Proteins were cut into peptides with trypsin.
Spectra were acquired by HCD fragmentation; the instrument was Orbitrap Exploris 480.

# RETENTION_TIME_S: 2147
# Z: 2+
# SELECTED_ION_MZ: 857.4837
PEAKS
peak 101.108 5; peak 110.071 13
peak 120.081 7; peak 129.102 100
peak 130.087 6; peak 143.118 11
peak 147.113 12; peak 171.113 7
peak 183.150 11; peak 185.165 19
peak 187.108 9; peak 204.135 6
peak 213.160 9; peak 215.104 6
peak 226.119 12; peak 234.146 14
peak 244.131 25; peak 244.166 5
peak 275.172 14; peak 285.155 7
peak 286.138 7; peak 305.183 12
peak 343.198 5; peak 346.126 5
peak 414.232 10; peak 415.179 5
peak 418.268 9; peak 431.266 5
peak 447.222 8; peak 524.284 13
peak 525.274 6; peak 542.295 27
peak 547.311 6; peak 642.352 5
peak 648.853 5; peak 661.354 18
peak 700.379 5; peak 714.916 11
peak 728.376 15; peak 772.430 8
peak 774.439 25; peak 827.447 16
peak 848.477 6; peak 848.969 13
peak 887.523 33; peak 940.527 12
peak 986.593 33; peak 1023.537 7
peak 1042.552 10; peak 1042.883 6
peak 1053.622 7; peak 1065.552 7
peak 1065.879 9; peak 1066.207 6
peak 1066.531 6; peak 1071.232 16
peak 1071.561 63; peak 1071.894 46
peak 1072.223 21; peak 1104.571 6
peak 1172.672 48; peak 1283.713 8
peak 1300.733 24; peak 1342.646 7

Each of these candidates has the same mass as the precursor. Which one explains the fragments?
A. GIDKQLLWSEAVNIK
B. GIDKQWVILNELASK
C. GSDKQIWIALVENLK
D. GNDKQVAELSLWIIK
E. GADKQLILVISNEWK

The answer is B.

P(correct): 0.99
Fragment assignments:
147.113,y1
234.146,y2
305.183,y3
418.268,y4
547.311,y5
661.354,y6
774.439,y7
887.523,y8
986.593,y9
1172.672,y10
1300.733,y11
714.916,y12++
772.430,y13++
171.113,b2
286.138,b3
414.232,b4
542.295,b5
728.376,b6
827.447,b7
940.527,b8
1053.622,b9
648.853,b11++
129.102,y1-H2O
130.087,y1-NH3
1283.713,y11-NH3
642.352,y11-NH3++
524.284,b5-H2O
525.274,b5-NH3
143.118,a2
700.379,a6
848.477,prec-H2O++
848.969,prec-NH3++
185.165,VI-CO internal
213.160,VI internal
244.131,DK internal
101.108,imm. K